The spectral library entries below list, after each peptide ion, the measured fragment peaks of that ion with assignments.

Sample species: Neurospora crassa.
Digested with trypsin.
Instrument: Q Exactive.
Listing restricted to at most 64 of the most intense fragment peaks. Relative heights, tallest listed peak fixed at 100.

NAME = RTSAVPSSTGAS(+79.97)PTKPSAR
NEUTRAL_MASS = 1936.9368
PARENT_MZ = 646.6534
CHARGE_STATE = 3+
  peak_mz intensity assignment
=============================
  110.072        11
  112.087         7 imm R-NH3
  120.081        10
  129.102        29
  136.062         8
  141.103        12
  157.097         4 int(PS-CO)
  157.110         6  y(1)-H2O
  159.076         4   int(SA)
  167.081        13 int(PS-H2O)
  169.097        12
  171.113        10   int(AV)
  175.119        41      y(1)
  185.092         8   int(PS)
  214.098        28
  236.102         8
  254.114         4
  306.678         7    b(6)++
  341.147         8
  378.723        25    y(7)++
  413.231        22 y(8)-H3PO4++
  416.226        18      b(4)
  427.230         7
  430.241        76      y(4)
  445.252         8
  448.752        16 y(9)-H3PO4++
  449.743         7
  477.262        13 y(10)-H3PO4++
  487.299        25      a(5)
  498.269         4  b(5)-NH3
  515.295       100      b(5)
  527.786        18 y(11)-H3PO4++
  529.273        10
  547.803         6
  558.339        26      y(5)
  571.302        10 y(12)-H3PO4++
  595.989         4
  599.315         8
  601.984        10
  607.992        12
  608.323        21
  613.994        67 parent-H3PO4+++
  639.326         7
  659.380        12      y(6)
  663.345         8 y(14)-H3PO4++
  667.342         9
  667.847        12
  681.366         4  b(7)-H2O
  699.382        15      b(7)
  730.387        12
  756.436        23      y(7)
  758.418         8      a(8)
  768.402        11  b(8)-H2O
  786.419        17      b(8)
  801.431        12
  825.458        14 y(8)-H3PO4
  841.354        16
  887.469         6      b(9)
  896.488        15 y(9)-H3PO4
  898.479        16
  944.479        10     b(10)
  953.517        23 y(10)-H3PO4
 1054.559         7 y(11)-H3PO4
 1084.531        16 b(12)-H3PO4
END
ID confidence: high, 99%

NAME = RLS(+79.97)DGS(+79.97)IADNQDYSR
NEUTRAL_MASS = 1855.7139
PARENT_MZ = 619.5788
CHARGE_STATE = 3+
  peak_mz intensity assignment
=============================
  110.072        11
  112.051        76
  112.088        12 imm R-NH3
  115.087        11
  127.087        11 b(2)-NH3++
  129.103        40
  136.062        76
  136.076        25     imm Y
  138.092        40
  147.113        13
  152.057        90
  155.118        22
  158.093        10  y(1)-NH3
  175.119        68      y(1)
  181.097        12
  187.072        12
  217.083        11
  262.151        38      y(2)
  270.193        29      b(2)
  272.170        19
  302.720        13
  312.049        31
  324.186        23
  325.650        14 y(5)-H2O++
  327.176        29
  333.190       100
  339.215        12 b(3)-H3PO4
  382.178        49
  425.214        72      y(3)
  454.242        25 b(4)-H3PO4
  510.277        11
  511.265        26 b(5)-H3PO4
  522.280        18
  528.292        23
  540.238        48      y(4)
  554.308        14
  561.298        16
  570.303        84
  572.298        44
  579.309        11
  579.811        11
  580.285        36
  599.329        11
  603.325        16
  611.356        32
  646.380        10
  651.272        19  y(5)-NH3
  665.376        18
  668.300        21      y(5)
  678.263        49 b(6)-H3PO4
  693.369        32
  694.387        28
  743.430        22
  763.350        10
  764.413        19
  765.326        13  y(6)-NH3
  782.340        30      y(6)
  791.346        33 b(7)-H3PO4
  813.429        33
  862.377        11 b(8)-H3PO4
  880.333        19  y(7)-NH3
  897.366        27      y(7)
  951.389        12  y(8)-NH3
  968.413        14      y(8)
END
ID confidence: high, 99%